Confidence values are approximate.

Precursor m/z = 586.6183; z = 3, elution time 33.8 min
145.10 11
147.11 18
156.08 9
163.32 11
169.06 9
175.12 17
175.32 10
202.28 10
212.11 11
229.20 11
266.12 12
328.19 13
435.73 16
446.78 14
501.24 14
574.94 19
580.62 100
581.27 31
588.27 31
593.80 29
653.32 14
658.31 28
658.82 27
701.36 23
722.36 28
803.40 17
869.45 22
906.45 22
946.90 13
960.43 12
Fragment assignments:
175.12,y1
501.24,y3
588.27,y4
701.36,y5
593.80,y9 2+
658.31,y10 2+
722.36,y11 2+
169.06,b2-H2O
580.62,prec-H2O 3+
328.19,DVL internal
Peptide call: EGQKEDRDVLSYYR 99%
PTMs: none
Formula: C75H116N22O27
Explained intensity: 49%
Backbone bonds with an ion: 7 of 13
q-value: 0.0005
Source protein: Inositol 1,4,5-trisphosphate-gated calcium channel ITPR1 (ITPR1, Q14643)
Location: 722-735
Organism: Homo sapiens
Order not fixed by the main ion series: E1-Q3, D6-V9

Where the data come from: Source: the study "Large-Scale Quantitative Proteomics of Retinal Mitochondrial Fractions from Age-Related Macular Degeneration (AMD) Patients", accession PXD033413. The sample derives from Homo sapiens. Recorded for this sample: material: retinal pigment epithelium, organelle-enriched fraction; clinical group: no AMD (Minnesota Grading System stage 1). Protease used: trypsin. The instrument in this experiment was Orbitrap Fusion Lumos.